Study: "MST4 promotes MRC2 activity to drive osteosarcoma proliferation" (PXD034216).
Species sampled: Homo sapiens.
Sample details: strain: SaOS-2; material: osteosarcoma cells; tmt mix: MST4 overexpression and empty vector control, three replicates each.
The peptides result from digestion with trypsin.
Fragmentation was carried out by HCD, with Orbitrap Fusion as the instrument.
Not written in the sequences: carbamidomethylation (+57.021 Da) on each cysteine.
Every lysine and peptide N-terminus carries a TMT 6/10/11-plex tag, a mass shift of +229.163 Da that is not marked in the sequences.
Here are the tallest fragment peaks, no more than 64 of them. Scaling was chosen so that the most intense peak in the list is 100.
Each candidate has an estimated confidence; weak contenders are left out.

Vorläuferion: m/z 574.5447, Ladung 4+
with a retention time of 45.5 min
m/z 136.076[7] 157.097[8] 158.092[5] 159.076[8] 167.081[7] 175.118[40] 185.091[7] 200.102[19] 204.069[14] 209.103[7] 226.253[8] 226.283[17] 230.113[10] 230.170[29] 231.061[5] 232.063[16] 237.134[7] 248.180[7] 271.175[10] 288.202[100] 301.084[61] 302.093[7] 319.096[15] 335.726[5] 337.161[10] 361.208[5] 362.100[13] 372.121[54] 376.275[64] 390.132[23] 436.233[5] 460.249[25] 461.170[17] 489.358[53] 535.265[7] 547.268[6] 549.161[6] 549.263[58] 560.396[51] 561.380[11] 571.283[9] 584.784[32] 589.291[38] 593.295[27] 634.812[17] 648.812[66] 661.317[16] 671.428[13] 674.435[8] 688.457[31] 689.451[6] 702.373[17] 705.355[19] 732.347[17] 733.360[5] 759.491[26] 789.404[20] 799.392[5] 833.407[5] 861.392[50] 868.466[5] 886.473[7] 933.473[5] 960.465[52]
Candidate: MEGGGAEVHAQLPSLEGDLR
Confidence: almost certain
Other candidates: none close
Modified residues: only the fixed ones | Calculated mass: 2294.1528 Da | Precursor error: -1.3 ppm | Explained intensity: 51% | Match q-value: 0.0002 | Precursor neutral mass: 2294.150 Da | Order not fixed by the main ion series: E2-G3, G17-D18
Assignments:
internal PS-CO 157.097
y1-NH3 158.092
internal PS-H2O 167.081
y1 175.118
internal PS 185.091
internal AQ 200.102
internal HA 209.103
intact tag 230.170
internal VH 237.134
y2-NH3 271.175
y2 288.202
internal HAQ 337.161
b1 361.208
y4 460.249
b3 547.268
b9++ 549.263
y5-H2O 571.283
b10++ 584.784
y5 589.291
b11++ 648.812
b5 661.317
y6 702.373
b12++ 705.355
b6 732.347
y7 789.404
b7 861.392
b8 960.465